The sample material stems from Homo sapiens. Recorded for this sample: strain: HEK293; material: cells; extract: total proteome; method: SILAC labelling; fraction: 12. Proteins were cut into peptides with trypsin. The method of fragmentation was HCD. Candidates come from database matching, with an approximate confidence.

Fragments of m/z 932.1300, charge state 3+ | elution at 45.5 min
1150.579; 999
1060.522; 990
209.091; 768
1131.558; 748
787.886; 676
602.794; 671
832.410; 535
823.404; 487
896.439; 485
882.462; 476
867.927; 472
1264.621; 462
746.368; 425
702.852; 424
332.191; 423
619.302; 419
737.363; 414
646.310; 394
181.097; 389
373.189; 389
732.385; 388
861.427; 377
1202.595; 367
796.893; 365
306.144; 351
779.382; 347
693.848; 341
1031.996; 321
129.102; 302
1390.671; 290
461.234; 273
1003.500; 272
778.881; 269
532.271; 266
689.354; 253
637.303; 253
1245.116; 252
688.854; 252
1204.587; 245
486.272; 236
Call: (pyro)-QPPPPAHRGPADSLSTAAGAAELSAEGAGK [0.99]
PTMs: cyclisation to pyroglutamate on the N-terminus
Molecular formula: C119H188N36O42
Error: -0.0 ppm
Bonds covered: 16 of 29
Organism: Homo sapiens
Measured neutral mass: 2793.368 Da
Peak identities:
1150.579; 999 unknown
1060.522; 990 y12
209.091; 768 b2
1131.558; 748 y13
787.886; 676 b16-H2O++
602.794; 671 b12++
832.410; 535 b17++
823.404; 487 b17-H2O++
896.439; 485 b19++
882.462; 476 unknown
867.927; 472 b18++
1264.621; 462 unknown
746.368; 425 b15++
702.852; 424 b14++
332.191; 423 y4
619.302; 419 y7
737.363; 414 b15-H2O++
646.310; 394 b13++
181.097; 389 a2
373.189; 389 unknown
732.385; 388 y8
861.427; 377 y9
1202.595; 367 y14
796.893; 365 b16++
306.144; 351 b3
779.382; 347 unknown
693.848; 341 b14-H2O++
1031.996; 321 b22++
129.102; 302 y1-H2O
1390.671; 290 y16
461.234; 273 y5
1003.500; 272 y11
778.881; 269 unknown
532.271; 266 y6
689.354; 253 unknown
637.303; 253 b13-H2O++
1245.116; 252 y27++
688.854; 252 unknown
1204.587; 245 b12
486.272; 236 unknown